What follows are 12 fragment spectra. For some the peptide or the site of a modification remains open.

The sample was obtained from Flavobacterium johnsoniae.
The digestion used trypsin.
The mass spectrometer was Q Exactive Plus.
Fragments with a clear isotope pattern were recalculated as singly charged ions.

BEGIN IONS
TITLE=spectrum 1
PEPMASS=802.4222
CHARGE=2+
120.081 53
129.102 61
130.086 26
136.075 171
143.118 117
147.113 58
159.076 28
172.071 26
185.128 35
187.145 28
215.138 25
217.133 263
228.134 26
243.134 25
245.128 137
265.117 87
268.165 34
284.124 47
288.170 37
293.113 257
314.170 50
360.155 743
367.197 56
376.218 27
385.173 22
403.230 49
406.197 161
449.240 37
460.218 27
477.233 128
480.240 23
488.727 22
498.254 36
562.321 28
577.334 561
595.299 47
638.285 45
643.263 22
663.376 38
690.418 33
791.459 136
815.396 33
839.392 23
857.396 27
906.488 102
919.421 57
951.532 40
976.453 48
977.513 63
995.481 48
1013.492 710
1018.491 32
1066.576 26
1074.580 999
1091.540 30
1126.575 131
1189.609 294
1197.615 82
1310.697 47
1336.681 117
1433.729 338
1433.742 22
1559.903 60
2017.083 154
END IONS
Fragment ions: y1 = 147.11; y3 = 367.20; y5 = 577.33; y6 = 690.42; y7 = 791.46; y8 = 906.49; y10 = 1074.58; y11 = 1189.61; y11 2+ = 595.30; y12 = 1336.68; y13 = 1433.73; b3 = 268.17; y1-H2O = 129.10; y1-NH3 = 130.09; a2 = 143.12; int TI-CO = 187.15; int TI = 215.14; int PF-CO = 217.13; int PF = 245.13; int DPA = 284.12; int PFD = 360.16; int PADT = 385.17; int PADTI = 498.25; imm. F = 120.08; imm. Y = 136.08
Interpretation: AVPFDPADTIPLGYK
Match probability: 0.99
Alternatives: none
Chemical formula: C76H114N16O22 | Calculated mass: 1602.8294 Da

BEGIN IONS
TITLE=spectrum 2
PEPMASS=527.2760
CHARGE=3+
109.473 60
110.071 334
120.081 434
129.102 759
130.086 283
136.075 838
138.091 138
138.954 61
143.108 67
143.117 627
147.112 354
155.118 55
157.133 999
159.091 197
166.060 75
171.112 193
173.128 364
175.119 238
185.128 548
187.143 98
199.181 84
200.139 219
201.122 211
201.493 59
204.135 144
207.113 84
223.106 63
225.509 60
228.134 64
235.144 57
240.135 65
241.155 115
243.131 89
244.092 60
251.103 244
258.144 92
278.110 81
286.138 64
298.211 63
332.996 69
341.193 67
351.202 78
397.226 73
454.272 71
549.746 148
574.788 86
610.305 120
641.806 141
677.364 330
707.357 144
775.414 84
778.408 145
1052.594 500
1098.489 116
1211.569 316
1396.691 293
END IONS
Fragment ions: y1 = 147.11; y2 = 204.14; y3 = 351.20; y9 = 1098.49; y9 2+ = 549.75; y10 = 1211.57; y11 2+ = 641.81; b2 = 185.13; b3 = 298.21; y1-H2O = 129.10; y1-NH3 = 130.09; a2 = 157.13; imm. F = 120.08
Interpretation: ALIAINEM[Oxidation]NDKFGK
Match probability: 0.99
Alternatives: none
Chemical formula: C69H114N18O22S | Calculated mass: 1578.8076 Da

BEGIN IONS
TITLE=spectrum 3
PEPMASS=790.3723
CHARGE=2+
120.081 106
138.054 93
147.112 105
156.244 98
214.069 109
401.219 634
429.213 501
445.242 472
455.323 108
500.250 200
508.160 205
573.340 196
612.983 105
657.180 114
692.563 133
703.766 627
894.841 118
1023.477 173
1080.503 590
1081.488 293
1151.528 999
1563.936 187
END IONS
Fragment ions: y1 = 147.11; y4 = 445.24; y5 = 573.34; y9 = 1023.48; y10 = 1080.50; y11 = 1151.53; b4 = 429.21; b5 = 500.25; a4 = 401.22; imm. F = 120.08
Interpretation: [Gln->pyro-Glu]-QGFIAGGDYDKPNSK
Match probability: 0.90
Alternatives: none
Chemical formula: C70H102N18O24 | Calculated mass: 1578.7314 Da

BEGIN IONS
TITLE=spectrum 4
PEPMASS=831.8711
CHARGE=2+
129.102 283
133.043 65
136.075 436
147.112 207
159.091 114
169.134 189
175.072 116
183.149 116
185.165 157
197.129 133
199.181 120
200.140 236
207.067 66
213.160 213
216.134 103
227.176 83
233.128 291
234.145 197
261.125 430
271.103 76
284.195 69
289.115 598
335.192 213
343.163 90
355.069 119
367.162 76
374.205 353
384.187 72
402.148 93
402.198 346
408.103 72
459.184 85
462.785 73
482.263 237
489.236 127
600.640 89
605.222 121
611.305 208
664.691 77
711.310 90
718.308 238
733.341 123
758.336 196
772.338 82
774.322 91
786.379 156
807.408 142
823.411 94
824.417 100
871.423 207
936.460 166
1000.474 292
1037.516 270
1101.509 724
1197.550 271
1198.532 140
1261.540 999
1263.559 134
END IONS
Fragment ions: y1 = 147.11; y2 = 234.15; y3 = 335.19; y4 = 482.26; y5 = 611.31; y6 = 758.34; y7 = 871.42; y8 = 1000.47; y9 = 1101.51; y10 = 1261.54; b2 = 175.07; b3 = 289.12; b4 = 402.20; y1-H2O = 129.10; y2-H2O = 216.13; y9-CH4SO = 1037.52; y10-CH4SO = 1197.55; b3-H2O = 271.10; b4-H2O = 384.19; b7-H2O = 774.32; a4 = 374.21; int IM[Oxidation] = 261.13; imm. C(cam) = 133.04
Interpretation: SSNLC[Carbamidomethyl]TEIM[Oxidation]EFTSK
Match probability: 0.99
Alternatives: none
Chemical formula: C68H111N17O27S2 | Calculated mass: 1661.7277 Da

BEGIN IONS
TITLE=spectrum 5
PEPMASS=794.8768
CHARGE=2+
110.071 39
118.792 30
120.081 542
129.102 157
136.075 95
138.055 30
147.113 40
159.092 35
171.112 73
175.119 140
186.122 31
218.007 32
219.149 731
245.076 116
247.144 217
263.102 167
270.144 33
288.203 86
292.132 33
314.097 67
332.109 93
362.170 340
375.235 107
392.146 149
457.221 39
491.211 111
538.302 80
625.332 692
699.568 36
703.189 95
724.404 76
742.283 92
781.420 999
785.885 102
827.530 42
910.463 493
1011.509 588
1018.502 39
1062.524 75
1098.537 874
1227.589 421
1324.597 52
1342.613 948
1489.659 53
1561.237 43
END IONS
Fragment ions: y1 = 175.12; y2 = 288.20; y3 = 375.24; y4 = 538.30; y5 = 625.33; y6 = 724.40; y7 = 781.42; y8 = 910.46; y9 = 1011.51; y10 = 1098.54; y11 = 1227.59; y12 = 1342.61; y13 = 1489.66; b2 = 247.14; b3 = 362.17; b4 = 491.21; y12-H2O = 1324.60; a2 = 219.15; int DE = 245.08; int FD = 263.10; int DES-H2O = 314.10; int DES = 332.11; int FDE = 392.15; imm. F = 120.08; imm. Y = 136.08
Interpretation: VFDESTEGVSYSLR
Match probability: 0.99
Alternatives: none
Chemical formula: C69H105N17O26 | Calculated mass: 1587.7417 Da

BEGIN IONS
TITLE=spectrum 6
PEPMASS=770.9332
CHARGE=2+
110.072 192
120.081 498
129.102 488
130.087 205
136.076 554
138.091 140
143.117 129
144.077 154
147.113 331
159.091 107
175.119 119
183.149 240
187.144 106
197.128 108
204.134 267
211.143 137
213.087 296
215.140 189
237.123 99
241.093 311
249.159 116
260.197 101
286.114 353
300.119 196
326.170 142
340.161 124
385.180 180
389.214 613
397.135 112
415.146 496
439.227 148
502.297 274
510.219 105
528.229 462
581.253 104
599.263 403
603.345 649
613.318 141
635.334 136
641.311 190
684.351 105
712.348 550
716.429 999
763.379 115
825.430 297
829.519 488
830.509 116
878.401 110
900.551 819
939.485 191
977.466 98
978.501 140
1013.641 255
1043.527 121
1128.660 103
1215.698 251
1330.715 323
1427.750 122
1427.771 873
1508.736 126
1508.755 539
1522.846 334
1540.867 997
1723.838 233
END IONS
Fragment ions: y1 = 147.11; y2 = 204.13; y4 = 389.21; y5 = 502.30; y6 = 603.35; y7 = 716.43; y8 = 829.52; y9 = 900.55; y10 = 1013.64; y11 = 1128.66; y12 = 1215.70; y13 = 1330.72; y14 = 1427.77; b2 = 211.14; b3 = 326.17; b5 = 528.23; b6 = 641.31; b7 = 712.35; b8 = 825.43; y1-H2O = 129.10; y1-NH3 = 130.09; b5-H2O = 510.22; a2 = 183.15; a6 = 613.32; a7 = 684.35; int IT-CO = 187.14; int IT-H2O = 197.13; int PD = 213.09; int IT = 215.14; int PDS = 300.12; int PDSD = 415.15; int PDSDLA = 599.26
Interpretation: LPDSDLAIITIGQGK
Match probability: 0.99
Alternatives: none
Chemical formula: C68H117N17O23 | Calculated mass: 1539.8508 Da

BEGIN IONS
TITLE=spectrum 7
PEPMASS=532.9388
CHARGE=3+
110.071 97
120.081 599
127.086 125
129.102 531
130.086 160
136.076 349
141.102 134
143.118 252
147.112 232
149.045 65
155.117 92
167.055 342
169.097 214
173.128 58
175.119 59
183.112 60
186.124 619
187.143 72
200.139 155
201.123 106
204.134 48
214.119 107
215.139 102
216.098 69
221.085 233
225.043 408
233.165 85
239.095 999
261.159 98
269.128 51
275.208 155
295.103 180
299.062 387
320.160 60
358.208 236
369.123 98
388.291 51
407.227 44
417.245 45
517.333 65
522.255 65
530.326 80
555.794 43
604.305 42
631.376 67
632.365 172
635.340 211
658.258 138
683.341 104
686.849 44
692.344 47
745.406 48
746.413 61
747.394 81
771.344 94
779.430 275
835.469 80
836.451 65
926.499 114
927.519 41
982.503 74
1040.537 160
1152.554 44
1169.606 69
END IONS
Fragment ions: y1 = 147.11; y2 = 275.21; y3 = 388.29; y4 = 517.33; y5 = 632.37; y6 = 779.43; y7 = 926.50; y8 = 1040.54; y11 2+ = 692.34; b2 = 214.12; y1-H2O = 129.10; y1-NH3 = 130.09; y11-H2O 2+ = 683.34; a2 = 186.12; imm. F = 120.08
Interpretation: NVNTQNFFDEIKK
Match probability: 0.99
Alternatives: none
Chemical formula: C71H109N19O23 | Calculated mass: 1595.7944 Da

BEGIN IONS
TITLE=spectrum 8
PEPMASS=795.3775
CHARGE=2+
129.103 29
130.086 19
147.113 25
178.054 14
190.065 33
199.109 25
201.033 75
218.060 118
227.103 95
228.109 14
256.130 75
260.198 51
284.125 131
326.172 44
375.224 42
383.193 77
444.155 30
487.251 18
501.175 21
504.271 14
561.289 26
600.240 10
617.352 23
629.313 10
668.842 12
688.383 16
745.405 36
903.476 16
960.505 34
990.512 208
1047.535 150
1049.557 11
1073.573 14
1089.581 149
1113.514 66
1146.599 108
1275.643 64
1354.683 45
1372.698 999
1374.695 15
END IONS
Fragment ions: y1 = 147.11; y3 = 375.22; y9 = 960.51; y12 = 1275.64; y13 = 1372.70; b2 = 218.06; y1-H2O = 129.10; y1-NH3 = 130.09; y6-NH3 = 629.31; y13-H2O = 1354.68; a2 = 190.07
Interpretation: GC[Carbamidomethyl]PSLDADKDGVLDK
Match probability: 0.90
Alternatives: none
Chemical formula: C65H108N18O26S | Calculated mass: 1588.7403 Da

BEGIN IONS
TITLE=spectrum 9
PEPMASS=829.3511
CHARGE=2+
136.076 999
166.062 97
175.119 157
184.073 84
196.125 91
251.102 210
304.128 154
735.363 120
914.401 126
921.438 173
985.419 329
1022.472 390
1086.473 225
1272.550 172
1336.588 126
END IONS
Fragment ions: y1 = 175.12; y6 = 914.40; y7 = 985.42; y8 = 1086.47; y10 = 1336.59; y5-CH4SO = 735.36; y8-CH4SO = 1022.47; b3-H2O = 304.13; int SY = 251.10; imm. Y = 136.08
Interpretation: ASYSYTADYM[Oxidation]WQR
Match probability: 0.85
Alternatives: anything else [0.15]
Chemical formula: C74H100N18O24S | Calculated mass: 1656.6879 Da

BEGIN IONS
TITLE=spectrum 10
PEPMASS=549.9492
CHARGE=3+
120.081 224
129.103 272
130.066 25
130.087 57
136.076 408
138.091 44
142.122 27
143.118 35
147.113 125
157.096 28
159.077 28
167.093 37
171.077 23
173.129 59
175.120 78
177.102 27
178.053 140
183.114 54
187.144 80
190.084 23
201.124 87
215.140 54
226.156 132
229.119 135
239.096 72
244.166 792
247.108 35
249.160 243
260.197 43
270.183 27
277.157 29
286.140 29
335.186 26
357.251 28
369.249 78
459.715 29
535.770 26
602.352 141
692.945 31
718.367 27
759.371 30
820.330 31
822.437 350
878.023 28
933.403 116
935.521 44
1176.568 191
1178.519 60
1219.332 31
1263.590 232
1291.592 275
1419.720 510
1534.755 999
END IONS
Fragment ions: y1 = 147.11; y2 = 244.17; y3 = 357.25; y6 = 602.35; y13 = 1419.72; y14 = 1534.76; b2 = 229.12; b3 = 286.14; b8 = 933.40; b12 = 1291.59; y1-H2O = 129.10; y1-NH3 = 130.09; y2-H2O = 226.16; y14-NH3 2+ = 759.37; a2 = 201.12; a12 = 1263.59; int GT = 159.08; imm. F = 120.08
Interpretation: IDGNDRDFLGTSLPK
Match probability: 0.99
Alternatives: none
Chemical formula: C71H114N20O25 | Calculated mass: 1646.8264 Da

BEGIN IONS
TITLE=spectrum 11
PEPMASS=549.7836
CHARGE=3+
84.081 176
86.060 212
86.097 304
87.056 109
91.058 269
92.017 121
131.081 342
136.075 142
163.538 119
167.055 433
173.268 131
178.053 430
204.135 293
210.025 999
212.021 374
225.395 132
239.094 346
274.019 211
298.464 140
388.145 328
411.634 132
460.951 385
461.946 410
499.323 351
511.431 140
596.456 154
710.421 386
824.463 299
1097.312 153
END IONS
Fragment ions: -
Interpretation: not identified

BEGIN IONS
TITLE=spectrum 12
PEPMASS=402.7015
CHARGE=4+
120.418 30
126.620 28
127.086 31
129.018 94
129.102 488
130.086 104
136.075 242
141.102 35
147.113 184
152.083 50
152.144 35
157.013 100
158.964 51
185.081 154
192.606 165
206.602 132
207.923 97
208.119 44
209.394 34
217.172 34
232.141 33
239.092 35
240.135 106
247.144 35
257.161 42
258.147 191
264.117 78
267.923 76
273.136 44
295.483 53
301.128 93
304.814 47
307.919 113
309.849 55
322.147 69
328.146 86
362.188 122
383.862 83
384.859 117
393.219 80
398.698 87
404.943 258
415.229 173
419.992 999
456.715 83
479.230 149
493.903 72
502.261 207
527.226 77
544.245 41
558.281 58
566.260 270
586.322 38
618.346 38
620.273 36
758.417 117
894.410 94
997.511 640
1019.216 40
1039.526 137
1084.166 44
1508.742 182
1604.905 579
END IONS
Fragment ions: y1 = 147.11; y4 = 479.23; y5 = 566.26; y12 3+ = 493.90; b4 = 544.25; y1-H2O = 129.10; y1-NH3 = 130.09; y2-H2O = 257.16; y2-NH3 = 258.15; y4-CH4SO = 415.23; y5-CH4SO = 502.26; b3-NH3 2+ = 206.60; b4-NH3 = 527.23; b4-NH3 2+ = 264.12; b5-NH3 2+ = 328.15; b7-NH3 2+ = 456.72; imm. Y = 136.08
Interpretation: KYHDQKELSGM[Oxidation]QK
Match probability: 0.90
Alternatives: none
Chemical formula: C68H110N20O23S | Calculated mass: 1606.7773 Da